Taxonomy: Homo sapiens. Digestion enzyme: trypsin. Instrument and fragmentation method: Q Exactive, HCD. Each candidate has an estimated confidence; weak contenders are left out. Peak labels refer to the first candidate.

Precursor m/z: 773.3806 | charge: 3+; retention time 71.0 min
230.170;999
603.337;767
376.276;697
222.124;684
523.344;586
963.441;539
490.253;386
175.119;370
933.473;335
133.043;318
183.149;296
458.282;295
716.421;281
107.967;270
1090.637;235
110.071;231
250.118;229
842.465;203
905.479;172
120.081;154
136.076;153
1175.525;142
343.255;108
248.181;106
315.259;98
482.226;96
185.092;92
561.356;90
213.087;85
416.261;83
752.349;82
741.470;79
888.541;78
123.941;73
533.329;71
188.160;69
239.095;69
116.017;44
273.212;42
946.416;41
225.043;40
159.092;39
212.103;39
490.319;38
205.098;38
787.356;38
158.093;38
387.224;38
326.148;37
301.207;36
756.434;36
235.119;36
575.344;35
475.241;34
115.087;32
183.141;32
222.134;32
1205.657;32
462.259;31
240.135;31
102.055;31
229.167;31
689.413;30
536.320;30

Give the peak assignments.
E immonium = 102.055; H immonium = 110.071; C(cam) immonium = 133.043; Y immonium = 136.076; y1-NH3 = 158.093; y1 = 175.119; cleaved tag = 230.170; PNN internal = 326.148; a2 = 462.259; y3 = 475.241; y7^2 = 482.226; b2 = 490.253; a3 = 575.344; b3 = 603.337; b4 = 716.421; y5 = 752.349; a6 = 905.479; b6 = 933.473; y7-NH3 = 946.416; y7 = 963.441; y9 = 1175.525

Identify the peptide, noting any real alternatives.
1. [+229.1629]-MEILGC[+57.0215]PLPDPNNYYHR, 99%

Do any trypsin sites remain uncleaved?
No site was missed.